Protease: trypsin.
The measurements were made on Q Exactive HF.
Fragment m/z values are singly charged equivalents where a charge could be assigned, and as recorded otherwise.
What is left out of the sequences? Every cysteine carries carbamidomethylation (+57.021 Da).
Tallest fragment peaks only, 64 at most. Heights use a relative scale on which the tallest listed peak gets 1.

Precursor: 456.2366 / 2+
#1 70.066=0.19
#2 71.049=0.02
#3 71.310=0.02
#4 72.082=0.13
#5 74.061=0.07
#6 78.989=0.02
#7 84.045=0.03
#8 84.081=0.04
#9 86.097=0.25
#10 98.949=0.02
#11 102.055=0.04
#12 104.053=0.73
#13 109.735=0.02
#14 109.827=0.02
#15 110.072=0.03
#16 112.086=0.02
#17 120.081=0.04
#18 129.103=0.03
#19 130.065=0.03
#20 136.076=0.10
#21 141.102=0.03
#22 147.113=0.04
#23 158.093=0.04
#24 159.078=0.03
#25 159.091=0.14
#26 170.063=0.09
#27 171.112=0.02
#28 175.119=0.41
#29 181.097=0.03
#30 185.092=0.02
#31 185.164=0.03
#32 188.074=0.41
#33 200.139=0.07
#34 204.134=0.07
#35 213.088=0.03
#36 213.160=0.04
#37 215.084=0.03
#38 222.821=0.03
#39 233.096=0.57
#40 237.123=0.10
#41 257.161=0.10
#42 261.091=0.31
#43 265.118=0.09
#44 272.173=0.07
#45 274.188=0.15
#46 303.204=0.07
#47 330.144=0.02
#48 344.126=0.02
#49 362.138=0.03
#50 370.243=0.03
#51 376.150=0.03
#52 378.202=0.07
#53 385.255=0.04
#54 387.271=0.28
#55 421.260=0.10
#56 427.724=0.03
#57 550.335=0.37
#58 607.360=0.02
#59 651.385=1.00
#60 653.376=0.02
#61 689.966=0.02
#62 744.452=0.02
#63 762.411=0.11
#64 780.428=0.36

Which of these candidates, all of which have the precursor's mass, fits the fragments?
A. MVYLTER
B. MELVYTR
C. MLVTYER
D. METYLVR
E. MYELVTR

Choice D, METYLVR. Ion matches (b and y): 2 for A, 4 for B, 2 for C, 8 for D and 2 for E.

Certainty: 99%
Peaks accounted for: 72.082 (imm. V), 74.061 (imm. T), 84.045 (imm. E-H2O), 86.097 (imm. L/I), 102.055 (imm. E), 104.053 (imm. M), 112.086 (imm. R-NH3), 136.076 (imm. Y), 158.093 (y_1-NH3), 175.119 (y_1), 185.164 (int(LV-CO)), 213.160 (int(LV)), 233.096 (a_2), 237.123 (int(TY-CO)), 257.161 (y_2-NH3), 261.091 (b_2), 265.118 (int(TY)), 274.188 (y_2), 344.126 (b_3-H2O), 362.138 (b_3), 370.243 (y_3-NH3), 378.202 (int(TYL)), 387.271 (y_3), 550.335 (y_4), 651.385 (y_5), 762.411 (y_6-H2O), 780.428 (y_6)